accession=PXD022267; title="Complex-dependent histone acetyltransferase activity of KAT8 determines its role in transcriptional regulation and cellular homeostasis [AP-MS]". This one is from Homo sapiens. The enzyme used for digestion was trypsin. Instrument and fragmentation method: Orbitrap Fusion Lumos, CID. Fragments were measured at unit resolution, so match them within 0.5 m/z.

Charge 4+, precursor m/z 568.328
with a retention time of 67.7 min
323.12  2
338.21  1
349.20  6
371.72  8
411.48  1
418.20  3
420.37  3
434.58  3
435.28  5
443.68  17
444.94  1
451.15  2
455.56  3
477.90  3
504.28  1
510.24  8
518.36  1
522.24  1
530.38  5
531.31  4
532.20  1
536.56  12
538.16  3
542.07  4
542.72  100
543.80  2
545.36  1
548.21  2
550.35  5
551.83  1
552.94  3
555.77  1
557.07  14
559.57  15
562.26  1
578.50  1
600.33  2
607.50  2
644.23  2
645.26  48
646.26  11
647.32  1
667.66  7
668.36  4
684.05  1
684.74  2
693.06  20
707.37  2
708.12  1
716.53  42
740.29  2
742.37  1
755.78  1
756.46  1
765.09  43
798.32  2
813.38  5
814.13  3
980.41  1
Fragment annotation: {"451.15": "y1 +K[TMTpro]", "538.16": "y2 +S", "443.68": "y5++ +PNH", "667.66": "y9++", "716.53": "y10++ +P", "765.09": "y11++ +P", "813.38": "y12++ +P", "542.72": "y12+++", "418.20": "b1 +[TMTpro]-L", "645.26": "b3 +LN", "371.72": "b4++ +P", "693.06": "b10++", "536.56": "y12-H2O+++", "646.26": "b3 13C"}
Putative peptide: [TMTpro]-LLNPPPPVHDPNHSK[TMTpro]
Estimated confidence: 99%
Other contenders: none close
Mods: a TMTpro tag on the N-terminus and a TMTpro tag on K15
Backbone bonds with an ion: 8 of 14
Source protein: KAT8 regulatory NSL complex subunit 1 (KANSL1, Q7Z3B3)
Position in protein: 771-785
Observed mass: 2269.283 Da
Residues the ladder does not order: L2-N3, P7-D10, P11-H13